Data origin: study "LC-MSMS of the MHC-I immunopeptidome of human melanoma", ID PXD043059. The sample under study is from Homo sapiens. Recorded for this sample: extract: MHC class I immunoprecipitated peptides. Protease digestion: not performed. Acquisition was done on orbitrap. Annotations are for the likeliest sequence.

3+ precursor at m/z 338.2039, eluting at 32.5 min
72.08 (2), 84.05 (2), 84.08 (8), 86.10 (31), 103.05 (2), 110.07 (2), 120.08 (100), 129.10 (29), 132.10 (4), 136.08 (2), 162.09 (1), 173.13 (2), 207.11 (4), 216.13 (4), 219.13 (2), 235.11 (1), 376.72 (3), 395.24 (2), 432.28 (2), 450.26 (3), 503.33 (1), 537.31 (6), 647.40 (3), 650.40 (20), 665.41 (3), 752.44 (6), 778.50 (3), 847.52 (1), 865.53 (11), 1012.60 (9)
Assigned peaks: 132.10 is y1 +L; 219.13 is y2 +S; 503.33 is y4 +RK; 650.40 is y5 +F; 778.50 is y6 +K; 865.53 is y7 +S; 235.11 is b2 +FS; 847.52 is y7-H2O; 207.11 is a2; 216.13 is SK internal; 432.28 is KFR internal; 84.08 is K-NH3 immonium; 86.10 is L/I immonium; 120.08 is F immonium
Hits:
1. FSKFRKSL (confidence 0.90)
2. KSFFKRSI (confidence 0.05)
The evidence is split between these peptides.
Elemental formula: C48H77N13O11 | Calculated mass: 1011.5866 Da | Precursor error: +3.3 ppm | Matched intensity: 72% | Backbone bonds with an ion: 6 of 7 | Protein: Squalene monooxygenase (SQLE, Q14534) | Protein's organism: Homo sapiens | Order not fixed by the main ion series: R5-K6